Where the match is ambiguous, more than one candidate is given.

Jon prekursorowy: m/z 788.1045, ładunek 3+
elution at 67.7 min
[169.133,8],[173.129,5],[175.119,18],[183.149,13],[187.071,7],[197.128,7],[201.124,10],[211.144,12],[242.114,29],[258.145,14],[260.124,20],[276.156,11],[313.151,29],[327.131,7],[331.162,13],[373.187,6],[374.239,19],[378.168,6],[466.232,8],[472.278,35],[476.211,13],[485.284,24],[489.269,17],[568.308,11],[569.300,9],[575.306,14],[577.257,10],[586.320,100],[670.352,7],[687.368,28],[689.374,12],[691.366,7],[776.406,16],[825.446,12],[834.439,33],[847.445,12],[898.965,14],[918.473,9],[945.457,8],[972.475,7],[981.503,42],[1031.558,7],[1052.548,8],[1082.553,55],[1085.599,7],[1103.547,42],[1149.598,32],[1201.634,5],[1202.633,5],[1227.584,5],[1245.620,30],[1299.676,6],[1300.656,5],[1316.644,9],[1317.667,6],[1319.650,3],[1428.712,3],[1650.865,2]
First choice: LPLNKFPGFAKPGMEQYLLAK - 90%
Chemical formula: C113H176N26O27S; Monoisotopic mass: 2361.2919 Da; Matched intensity: 16%; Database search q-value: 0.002; Protein match: Sorting nexin-9 (Snx9, Q91VH2); Protein positions: 203-223; Taxon: Mus musculus; Order not fixed by the main ion series: L1-P2, L3-K5, P7-A10, G13-K21
Identified fragments:
- 1149.60: y10
- 489.27: y8-H2O(2+)
- 898.97: y16(2+)
- 575.31: y10(2+)
- 183.15: a2
- 825.45: y15(2+)
- 211.14: b2
- 847.45: y7-NH3
- 201.12: y2-NH3
- 1052.55: y9
- 1085.60: b10

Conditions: Sampled organism(s): Mus musculus. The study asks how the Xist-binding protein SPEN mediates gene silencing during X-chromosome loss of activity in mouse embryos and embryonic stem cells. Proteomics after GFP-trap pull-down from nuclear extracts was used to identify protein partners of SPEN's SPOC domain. The protease here was trypsin. MS2 spectra: HCD, acquired on Q Exactive HF-X.